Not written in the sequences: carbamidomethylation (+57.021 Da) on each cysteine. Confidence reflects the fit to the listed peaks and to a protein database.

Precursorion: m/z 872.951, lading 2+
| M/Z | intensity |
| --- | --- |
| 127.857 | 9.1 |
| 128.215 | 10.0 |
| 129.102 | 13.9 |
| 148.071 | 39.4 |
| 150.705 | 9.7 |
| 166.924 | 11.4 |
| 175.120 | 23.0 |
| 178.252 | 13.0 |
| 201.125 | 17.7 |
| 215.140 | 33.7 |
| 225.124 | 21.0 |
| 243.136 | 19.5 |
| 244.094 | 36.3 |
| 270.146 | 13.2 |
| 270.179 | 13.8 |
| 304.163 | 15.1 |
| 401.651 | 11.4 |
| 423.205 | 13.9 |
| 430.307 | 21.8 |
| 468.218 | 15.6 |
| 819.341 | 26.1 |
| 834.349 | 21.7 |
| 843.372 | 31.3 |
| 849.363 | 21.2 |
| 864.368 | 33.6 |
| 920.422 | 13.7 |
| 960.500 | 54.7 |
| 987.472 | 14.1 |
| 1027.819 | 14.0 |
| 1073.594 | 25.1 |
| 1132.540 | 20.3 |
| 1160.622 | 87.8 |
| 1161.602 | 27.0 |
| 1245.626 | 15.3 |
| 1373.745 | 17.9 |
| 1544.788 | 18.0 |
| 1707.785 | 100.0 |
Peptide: EIENVSLSDEQAALVK 0.90
Modified residues: none
Elemental formula: C74H125N19O29
Calculated monoisotopic mass: 1743.8891 Da
Intensity explained: 36%
Cleavages seen: 7 of 15
Protein match: Muscle M-line assembly protein unc-89 (unc-89, O01761)
Protein positions: 137-152
Observed mass: 1743.887 Da
Assignments:
- 430.307: y4
- 960.500: y9
- 1073.594: y10
- 1160.622: y11
- 1373.745: y13
- 243.136: b2
- 987.472: b9
- 129.102: y1-H2O
- 225.124: b2-H2O
- 468.218: b4-H2O
- 215.140: a2

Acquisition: The sample under study is from Caenorhabditis elegans. The sample: material: whole body; genotype: wild type; treatment: Pseudomonas lurida MYb11; time: 12 h post L4 (young adult); medium: peptone-free medium plates. The proteins had been digested by trypsin. How were the spectra acquired? On Orbitrap Fusion Lumos, using HCD.